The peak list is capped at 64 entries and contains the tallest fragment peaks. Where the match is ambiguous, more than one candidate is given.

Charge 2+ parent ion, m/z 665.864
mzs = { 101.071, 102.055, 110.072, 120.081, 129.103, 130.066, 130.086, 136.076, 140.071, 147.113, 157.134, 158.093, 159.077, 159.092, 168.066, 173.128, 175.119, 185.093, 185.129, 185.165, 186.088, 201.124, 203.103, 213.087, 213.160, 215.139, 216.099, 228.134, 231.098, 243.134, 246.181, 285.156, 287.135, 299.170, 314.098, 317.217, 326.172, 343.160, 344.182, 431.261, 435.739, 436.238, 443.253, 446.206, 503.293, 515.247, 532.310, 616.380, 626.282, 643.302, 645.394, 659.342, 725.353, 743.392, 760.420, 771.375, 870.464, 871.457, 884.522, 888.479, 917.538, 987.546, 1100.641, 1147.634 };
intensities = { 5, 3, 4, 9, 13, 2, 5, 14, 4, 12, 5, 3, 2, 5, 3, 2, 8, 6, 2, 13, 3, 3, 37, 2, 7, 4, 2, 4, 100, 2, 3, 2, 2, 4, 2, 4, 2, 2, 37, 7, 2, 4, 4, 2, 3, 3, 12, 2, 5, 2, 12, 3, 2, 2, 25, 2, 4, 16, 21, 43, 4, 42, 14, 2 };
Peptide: TEIVQDITNAVK
Posterior probability: 99%
PTMs: none
Chemical formula: C57H99N15O21
Calculated mass: 1329.7140 Da
Backbone bonds with an ion: 10 of 11
Organism: Trypanosoma brucei
Measured neutral mass: 1329.713 Da
Residues whose order the peaks leave open: T1-E2
Marked peaks:
101.07 → Q immonium
102.06 → E immonium
129.10 → y1-H2O
130.09 → y1-NH3
147.11 → y1
158.09 → int NA-CO
185.17 → int IV-CO
186.09 → int NA
203.10 → a2
213.09 → b2-H2O
213.16 → int IV
215.14 → int IT
216.10 → int TN
228.13 → int VQ
231.10 → b2
243.13 → int EI
246.18 → y2
285.16 → int NAV
287.14 → int TNA
317.22 → y3
326.17 → b3-H2O
343.16 → int VQD
344.18 → b3
431.26 → y4
435.74 → y8-H2O^2
443.25 → b4
532.31 → y5
645.39 → y6
743.39 → y7-NH3
760.42 → y7
870.46 → y8-H2O
871.46 → y8-NH3
888.48 → y8
987.55 → y9
1100.64 → y10

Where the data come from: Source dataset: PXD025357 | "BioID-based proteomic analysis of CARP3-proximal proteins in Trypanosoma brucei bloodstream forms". organism=Trypanosoma brucei. Sample details: material: cells; time: bloodstream form. Digestion: trypsin. Which instrument? Q Exactive. The peak lists were processed by MaxQuant, which moves fragments of known charge to their 1+ m/z.